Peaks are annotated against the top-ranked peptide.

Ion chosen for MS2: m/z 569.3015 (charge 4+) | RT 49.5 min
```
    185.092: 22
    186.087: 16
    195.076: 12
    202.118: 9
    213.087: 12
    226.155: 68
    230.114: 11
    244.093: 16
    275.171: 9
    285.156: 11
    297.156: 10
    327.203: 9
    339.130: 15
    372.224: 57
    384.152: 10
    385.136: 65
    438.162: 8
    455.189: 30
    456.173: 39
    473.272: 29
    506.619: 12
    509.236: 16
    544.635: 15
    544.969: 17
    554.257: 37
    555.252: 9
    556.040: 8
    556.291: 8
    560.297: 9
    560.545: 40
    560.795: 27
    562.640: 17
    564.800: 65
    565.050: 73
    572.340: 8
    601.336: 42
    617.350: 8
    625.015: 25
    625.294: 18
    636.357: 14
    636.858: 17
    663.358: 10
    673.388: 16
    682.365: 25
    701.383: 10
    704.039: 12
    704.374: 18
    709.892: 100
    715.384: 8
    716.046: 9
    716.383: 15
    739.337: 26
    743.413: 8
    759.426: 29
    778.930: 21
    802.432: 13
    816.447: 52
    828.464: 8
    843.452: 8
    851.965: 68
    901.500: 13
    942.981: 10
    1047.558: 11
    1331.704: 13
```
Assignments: 275.171 -> y2, 372.224 -> y3, 473.272 -> y4, 572.340 -> y5, 673.388 -> y6, 802.432 -> y7, 636.357 -> y11^2, 709.892 -> y12^2, 759.426 -> y13^2, 506.619 -> y13^3, 816.447 -> y14^2, 544.635 -> y14^3, 851.965 -> y15^2, 901.500 -> y16^2, 601.336 -> y16^3, 625.015 -> y17^3, 663.358 -> y18^3, 682.365 -> y19^3, 716.046 -> y20^3, 230.114 -> b2, 701.383 -> y12-17^2, 843.452 -> y15-17^2, 213.087 -> b2-17, 384.152 -> b4-18, 385.136 -> b4-17, 455.189 -> b5-18, 456.173 -> b5-17, 554.257 -> b6-18, 625.294 -> b7-18, 739.337 -> b8-18, 942.981 -> b18-18^2, 202.118 -> a2, 564.800 -> p-18^4, 565.050 -> p-17^4, 186.087 -> internal AN, 226.155 -> internal PK, 244.093 -> internal GDA, 285.156 -> internal VAN, 327.203 -> internal TPK, 544.969 -> y14^3 isotope, 636.858 -> y11^2 isotope, 716.383 -> y20^3 isotope
Peptide: QTGDAVANVFNRAKETVTPKQ
Chance of being right: 0.99
Modified residues: none | Elemental formula: C97H160N30O33 | Monoisotopic mass: 2273.1764 Da | Mass error: +0.2 ppm | Bonds covered: 16 of 20 | Species: Physcomitrium patens

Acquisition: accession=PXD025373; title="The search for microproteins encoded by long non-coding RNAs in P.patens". Source organism: Physcomitrium patens. The sample: material: gametophore; extract: endogenous peptides. No enzymatic digestion preceded the measurement of these peptides. Recorded with HCD fragmentation (instrument: Q Exactive HF).